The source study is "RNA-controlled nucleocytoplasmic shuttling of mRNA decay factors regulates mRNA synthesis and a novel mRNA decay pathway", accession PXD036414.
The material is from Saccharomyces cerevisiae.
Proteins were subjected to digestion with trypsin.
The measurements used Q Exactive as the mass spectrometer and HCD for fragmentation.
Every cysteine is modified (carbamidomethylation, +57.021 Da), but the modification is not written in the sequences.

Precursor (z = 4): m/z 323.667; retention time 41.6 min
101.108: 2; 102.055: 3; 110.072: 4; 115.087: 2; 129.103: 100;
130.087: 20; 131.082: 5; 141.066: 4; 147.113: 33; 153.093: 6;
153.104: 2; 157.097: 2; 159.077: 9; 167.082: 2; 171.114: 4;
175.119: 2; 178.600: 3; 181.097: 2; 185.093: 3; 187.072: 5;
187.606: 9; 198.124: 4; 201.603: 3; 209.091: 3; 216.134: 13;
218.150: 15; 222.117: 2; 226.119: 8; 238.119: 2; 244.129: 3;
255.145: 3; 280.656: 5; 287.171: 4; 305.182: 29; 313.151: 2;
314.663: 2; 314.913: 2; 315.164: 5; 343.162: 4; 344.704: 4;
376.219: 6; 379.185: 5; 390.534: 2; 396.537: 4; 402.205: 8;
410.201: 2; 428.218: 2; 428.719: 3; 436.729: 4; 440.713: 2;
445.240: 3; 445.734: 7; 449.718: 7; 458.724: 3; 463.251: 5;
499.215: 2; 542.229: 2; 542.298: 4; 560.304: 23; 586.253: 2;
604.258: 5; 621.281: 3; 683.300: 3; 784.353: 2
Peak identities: 129.103 y1-18; 147.113 y1; 305.182 y3; 560.304 y6; 130.087 y1-17; 218.150 y2; 216.134 b2; 159.077 int SA; 445.734 y9(2+); 449.718 b9-18(2+); 153.093 y3(2+); 376.219 y4; 131.082 int SA-28; 280.656 y6(2+); 604.258 b6; 187.072 int GE; 463.251 y5; 315.164 int KGE; 198.124 b2-18; 542.298 y6-18; 344.704 y7(2+); 343.162 int PSAS; 141.066 int SA-18; 436.729 y9-18(2+); 287.171 y3-18; 244.129 int DK; 458.724 b9(2+); 102.055 immonium E; 445.240 y5-18; 201.603 b4(2+); 185.093 int PS; 255.145 b3-18; 157.097 int PS-28; 586.253 b6-18; 101.108 immonium K; 167.082 int PS-18
Rank 1: SKGESDKPSASAK, 0.99
Modifications: none
Monoisotopic mass: 1290.6416 Da
Cleavages seen: 9 of 12
Precursor neutral mass: 1290.639 Da
Residues the ladder does not order: S1-K2, G3-E4, S5-D6